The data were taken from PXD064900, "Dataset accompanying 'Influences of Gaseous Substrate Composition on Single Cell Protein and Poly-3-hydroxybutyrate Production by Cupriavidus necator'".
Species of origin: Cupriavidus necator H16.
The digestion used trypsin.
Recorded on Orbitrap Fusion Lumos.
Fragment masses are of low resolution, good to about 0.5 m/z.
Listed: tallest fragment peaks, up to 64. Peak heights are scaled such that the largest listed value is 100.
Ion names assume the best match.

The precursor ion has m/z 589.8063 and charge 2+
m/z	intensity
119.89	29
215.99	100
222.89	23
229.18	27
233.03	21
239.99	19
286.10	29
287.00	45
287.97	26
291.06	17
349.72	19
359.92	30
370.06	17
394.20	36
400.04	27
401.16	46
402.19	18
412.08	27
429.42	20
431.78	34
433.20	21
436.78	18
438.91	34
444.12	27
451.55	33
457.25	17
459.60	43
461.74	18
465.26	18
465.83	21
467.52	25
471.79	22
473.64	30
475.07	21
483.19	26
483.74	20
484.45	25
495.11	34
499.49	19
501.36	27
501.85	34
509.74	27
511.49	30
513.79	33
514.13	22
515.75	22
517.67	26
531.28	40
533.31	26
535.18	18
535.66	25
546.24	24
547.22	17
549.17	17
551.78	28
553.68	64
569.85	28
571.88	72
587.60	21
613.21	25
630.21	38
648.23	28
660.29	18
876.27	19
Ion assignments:
531.28,y5
215.99,b2
501.36,b5
648.23,b6
876.27,b8
286.10,y3-NH3
660.29,y6-H2O
412.08,b4-H2O
483.19,b5-H2O
630.21,b6-H2O
119.89,imm(F)
ID: SQLTAFLDGNL, 90%
Modifications: none
Molecular formula: C52H83N13O18
Error: +0.1 ppm
Explained intensity: 21%
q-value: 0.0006
From protein: Thioredoxin (trxA, Q0K932)
Measured neutral mass: 1177.598 Da
Stretches of unproven order: S1-Q2, L3-A5, L7-D8, G9-L11